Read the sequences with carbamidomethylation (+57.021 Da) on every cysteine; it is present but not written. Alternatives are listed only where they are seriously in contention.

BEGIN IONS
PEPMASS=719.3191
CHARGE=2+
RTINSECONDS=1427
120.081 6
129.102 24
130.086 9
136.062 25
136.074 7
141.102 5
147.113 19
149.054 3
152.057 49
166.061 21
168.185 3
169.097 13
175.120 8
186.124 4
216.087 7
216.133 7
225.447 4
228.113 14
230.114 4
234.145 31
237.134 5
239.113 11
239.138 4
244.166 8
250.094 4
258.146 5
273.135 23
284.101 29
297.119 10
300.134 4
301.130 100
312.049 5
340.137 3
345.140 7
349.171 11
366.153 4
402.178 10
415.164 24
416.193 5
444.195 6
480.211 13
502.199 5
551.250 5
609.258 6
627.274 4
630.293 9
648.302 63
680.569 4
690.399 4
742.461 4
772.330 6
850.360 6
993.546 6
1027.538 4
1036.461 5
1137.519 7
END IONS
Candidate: YHTSVSDPAMDSK
Assignment confidence: firm, 99%
Monoisotopic mass: 1436.6242 Da | Precursor error: -0.4 ppm | Share of listed intensity explained: 61% | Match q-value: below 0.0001 | Neutral mass: 1436.624 Da | Order taken from the database: Y1-H2, S4-V5, S6-D7
Annotated peaks:
- b2, 301.130
- y6, 648.302
- y2, 234.145
- y1-18, 129.102
- internal DPAM, 415.164
- a2, 273.135
- y1, 147.113
- internal PA, 169.097
- y4, 480.211
- internal HT, 239.113
- y3, 349.171
- b3, 402.178
- y1-17, 130.086
- y6-18, 630.293
- y11, 1137.519
- immonium Y, 136.074
- y2-18, 216.133
- y8, 850.360
- b8(2+), 444.195
- b7-18, 772.330
- y5, 551.250
- internal PAMDS, 502.199
- y10, 1036.461
- internal PA-28, 141.102

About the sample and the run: Species listed for the study: Candida albicans and Proteus mirabilis HI4320. Experimental condition: strain: HI4320; medium: KBM cell culture medium; treatment: none (unconditioned medium); time: 5 h. Peptides were produced with trypsin as the protease. Spectra were acquired on Q Exactive HF.